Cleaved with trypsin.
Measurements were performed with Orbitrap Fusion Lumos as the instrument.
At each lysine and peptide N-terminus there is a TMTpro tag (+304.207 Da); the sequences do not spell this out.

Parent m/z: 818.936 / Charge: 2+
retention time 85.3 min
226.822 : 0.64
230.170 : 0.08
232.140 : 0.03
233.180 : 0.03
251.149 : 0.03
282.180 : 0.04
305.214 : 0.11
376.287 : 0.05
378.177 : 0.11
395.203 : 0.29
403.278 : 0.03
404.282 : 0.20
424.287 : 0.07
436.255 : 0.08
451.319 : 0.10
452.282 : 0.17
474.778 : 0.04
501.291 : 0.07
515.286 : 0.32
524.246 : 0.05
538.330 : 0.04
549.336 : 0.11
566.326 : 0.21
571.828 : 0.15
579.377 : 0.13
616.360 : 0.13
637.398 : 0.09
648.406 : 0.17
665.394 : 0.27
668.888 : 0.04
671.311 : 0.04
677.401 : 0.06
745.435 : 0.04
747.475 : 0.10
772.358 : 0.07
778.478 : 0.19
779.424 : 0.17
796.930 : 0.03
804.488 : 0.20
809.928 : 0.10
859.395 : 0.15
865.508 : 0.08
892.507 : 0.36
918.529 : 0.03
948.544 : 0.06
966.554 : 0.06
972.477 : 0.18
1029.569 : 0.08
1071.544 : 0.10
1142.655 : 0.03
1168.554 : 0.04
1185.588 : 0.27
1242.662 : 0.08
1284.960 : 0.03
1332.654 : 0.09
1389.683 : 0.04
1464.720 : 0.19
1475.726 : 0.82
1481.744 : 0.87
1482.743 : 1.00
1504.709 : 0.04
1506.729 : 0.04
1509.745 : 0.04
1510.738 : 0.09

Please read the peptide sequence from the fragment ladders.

The neutral mass of the precursor (m/z 818.936, 2+) is 1635.857 Da.

With water plus a proton (19.018) as the starting point, the y ladder from the C-terminus reads:
y2 232.140: +213.122 = a gap (could be G + R, or N + V, in either order)
y3 395.203: +163.063 = Y
y4 524.246: +129.043 = E
y5 671.311: +147.065 = F
y6 772.358: +101.047 = T
y7 859.395: +87.037 = S
y8 972.477: +113.082 = L/I
y9 1071.544: +99.067 = V
y10 1185.588: +114.044 = N
Mass difference, last y ion to MH+: 451.28 = F with the terminal +304.21

b ladder, starting at 1.007 for a proton, read from the N-terminus:
b1 452.282: +451.275 = F with the terminal +304.21
b2 566.326: +114.044 = N
b3 665.394: +99.068 = V
b4 778.478: +113.084 = L/I
b5 865.508: +87.030 = S
b6 966.554: +101.046 = T
b8 1242.662: +276.108 = a gap (could be E + F, in either order)
Spacing between the final b ion and MH+ minus water: 376.19 = a stretch of undetermined residues

These singly charged ions give only part of the sequence: FNVLSTFEY[213.122]. L stands for leucine or isoleucine, which have the same mass.

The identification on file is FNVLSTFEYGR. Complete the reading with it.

GR accounts for the 213.122 gap (calc. 213.123).
Whole peptide: calculated 1635.858 Da, measured 1635.857.

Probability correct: 0.99
Annotated peaks: 395.203 y3, 665.394 b3, 1185.588 y10, 566.326 b2, 778.478 b4, 972.477 y8, 452.282 b1, 859.395 y7, 378.177 y3-NH3, 305.214 intact tag, 809.928 parent-H2O 2+, 1071.544 y9, 637.398 a3, 865.508 b5, 1242.662 b8, 424.287 a1, 772.358 y6, 948.544 b6-H2O, 966.554 b6, 524.246 y4, 538.330 a2, 671.311 y5, 1168.554 y10-NH3, 232.140 y2
Likely co-fragmented peptide: VPDYIHLPLALNPQGAK/3 at m/z 818.82, with 451.319 y1, 579.377 y3, 616.360 b3, 779.424 b4, 804.488 y5, 892.507 b5, 918.529 y6, 1029.569 b6, 1142.655 b7